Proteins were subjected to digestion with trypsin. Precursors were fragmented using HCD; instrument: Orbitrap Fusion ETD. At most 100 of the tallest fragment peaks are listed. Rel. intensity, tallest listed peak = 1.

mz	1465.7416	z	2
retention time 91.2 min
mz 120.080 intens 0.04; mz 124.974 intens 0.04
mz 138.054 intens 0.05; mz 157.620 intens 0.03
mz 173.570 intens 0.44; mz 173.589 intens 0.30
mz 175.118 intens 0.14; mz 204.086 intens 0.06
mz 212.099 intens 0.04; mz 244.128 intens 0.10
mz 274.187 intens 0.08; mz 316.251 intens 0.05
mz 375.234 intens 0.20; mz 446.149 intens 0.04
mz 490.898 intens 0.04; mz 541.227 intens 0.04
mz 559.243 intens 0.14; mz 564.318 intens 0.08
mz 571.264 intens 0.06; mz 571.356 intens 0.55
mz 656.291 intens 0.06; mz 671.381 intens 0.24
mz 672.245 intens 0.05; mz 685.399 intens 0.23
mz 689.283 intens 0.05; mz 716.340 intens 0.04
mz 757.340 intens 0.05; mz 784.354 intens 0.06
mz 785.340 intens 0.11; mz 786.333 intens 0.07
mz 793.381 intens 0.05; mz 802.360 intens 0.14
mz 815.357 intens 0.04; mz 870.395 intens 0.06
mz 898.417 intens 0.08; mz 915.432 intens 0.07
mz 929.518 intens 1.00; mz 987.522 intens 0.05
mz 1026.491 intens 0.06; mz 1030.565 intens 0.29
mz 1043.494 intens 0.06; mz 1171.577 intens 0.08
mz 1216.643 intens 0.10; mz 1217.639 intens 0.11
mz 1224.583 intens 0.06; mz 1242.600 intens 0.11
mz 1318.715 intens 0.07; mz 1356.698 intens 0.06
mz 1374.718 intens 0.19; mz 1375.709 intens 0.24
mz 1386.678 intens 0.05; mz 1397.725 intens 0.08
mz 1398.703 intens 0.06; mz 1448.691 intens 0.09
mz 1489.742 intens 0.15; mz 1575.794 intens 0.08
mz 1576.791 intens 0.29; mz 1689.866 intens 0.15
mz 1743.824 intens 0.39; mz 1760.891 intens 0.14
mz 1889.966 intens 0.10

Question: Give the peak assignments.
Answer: 929.518 y8 | 571.356 y5 | 1030.565 y9 | 1375.709 y12 M+1 | 685.399 y6 | 375.234 y3 | 1374.718 y12 | 175.118 y1 | 802.360 b8 | 1242.600 b12 | 785.340 b8-17 | 1217.639 y10 M+1 | 244.128 b3 | 1216.643 y10 | 274.187 y2 | 1575.794 y14 | 898.417 b9-17 | 915.432 b9 | 1224.583 b12-18 | 656.291 b7-17 | 784.354 b8-18 | 1356.698 y12-18 | 1043.494 b10 | 446.149 internal-SDNE | 120.080 imm. F

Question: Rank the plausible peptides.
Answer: SGVISDNELQQALSNGTWTPFNPVTVR (confidence 99%)

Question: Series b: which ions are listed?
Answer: b3, b8, b9, b10 and b12.

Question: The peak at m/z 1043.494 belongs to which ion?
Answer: That peak, m/z 1043.494, is b10: the first 10 residues (SGVISDNELQ), charge 1+.